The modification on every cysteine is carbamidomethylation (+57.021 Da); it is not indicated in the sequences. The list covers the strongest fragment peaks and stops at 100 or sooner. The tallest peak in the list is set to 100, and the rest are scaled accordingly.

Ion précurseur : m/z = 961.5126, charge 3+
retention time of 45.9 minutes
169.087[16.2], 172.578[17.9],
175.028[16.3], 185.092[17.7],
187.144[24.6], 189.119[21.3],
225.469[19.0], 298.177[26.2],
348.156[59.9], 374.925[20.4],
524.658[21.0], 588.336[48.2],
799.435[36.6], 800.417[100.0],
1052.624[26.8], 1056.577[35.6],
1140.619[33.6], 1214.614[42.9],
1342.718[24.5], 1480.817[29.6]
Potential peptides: {"ITTADTPAPYSPVLLKDWLPN(deam)AGDVVK": "tentative, 60%"}
Observed mass: 2881.516 Da
Annotation: y6 588.336; y8 800.417; y11 1214.614; y12 1342.718; y19++ 1056.577; y21++ 1140.619; b3-H2O 298.177; a2 187.144; SP internal 185.092; PYS internal 348.156

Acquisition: The sample was obtained from Flavobacterium johnsoniae UW101. Conditions of this sample: strain: UW101; extract: SDS-PAGE gel bands, trypsin digest. The proteins underwent trypsin digestion. What were the spectra measured on? Orbitrap Fusion Lumos.